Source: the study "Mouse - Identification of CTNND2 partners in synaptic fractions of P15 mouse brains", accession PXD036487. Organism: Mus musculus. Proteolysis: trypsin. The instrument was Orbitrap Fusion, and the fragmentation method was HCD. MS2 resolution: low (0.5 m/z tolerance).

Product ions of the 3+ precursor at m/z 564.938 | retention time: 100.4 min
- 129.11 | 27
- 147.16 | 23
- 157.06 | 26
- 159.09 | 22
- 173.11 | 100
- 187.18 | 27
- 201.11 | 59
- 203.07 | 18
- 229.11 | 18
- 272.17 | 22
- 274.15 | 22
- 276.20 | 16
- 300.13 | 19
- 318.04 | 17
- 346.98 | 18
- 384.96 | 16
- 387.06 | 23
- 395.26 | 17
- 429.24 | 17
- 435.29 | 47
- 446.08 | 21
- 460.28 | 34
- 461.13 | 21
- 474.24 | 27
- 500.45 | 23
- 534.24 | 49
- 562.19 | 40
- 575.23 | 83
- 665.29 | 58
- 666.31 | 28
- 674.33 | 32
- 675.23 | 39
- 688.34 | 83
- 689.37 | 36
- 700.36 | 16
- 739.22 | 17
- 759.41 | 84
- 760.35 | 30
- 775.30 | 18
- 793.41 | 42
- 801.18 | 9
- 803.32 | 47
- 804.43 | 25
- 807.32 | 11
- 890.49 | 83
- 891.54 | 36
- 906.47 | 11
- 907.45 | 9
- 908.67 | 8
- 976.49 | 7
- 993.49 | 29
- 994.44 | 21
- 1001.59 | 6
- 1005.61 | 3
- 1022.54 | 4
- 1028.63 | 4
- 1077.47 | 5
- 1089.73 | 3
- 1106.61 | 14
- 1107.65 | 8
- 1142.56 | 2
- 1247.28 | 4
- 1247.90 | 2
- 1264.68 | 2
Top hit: WMEDIQMAIDLAEK
How sure: very high
Mods: none; Elemental formula: C74H117N17O24S2; Matched intensity: 48%; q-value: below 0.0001; Residues whose order the peaks leave open: W1-M2, E3-D4, L11-A12
Ions assigned:
129.11	y1-H2O+
147.16	y1+
159.09	imm W
276.20	y2+
300.13	b2-H2O+
318.04	b2+
446.08	y8++
460.28	y4+
562.19	b4+
575.23	y5+
675.23	b5+
688.34	y6+
689.37	y6+ 13C
700.36	b12-H2O++
759.41	y7+
760.35	y7+ 13C
775.30	a6+
803.32	b6+
804.43	b6+ 13C
890.49	y8+
891.54	y8+ 13C
1001.59	y9-NH3+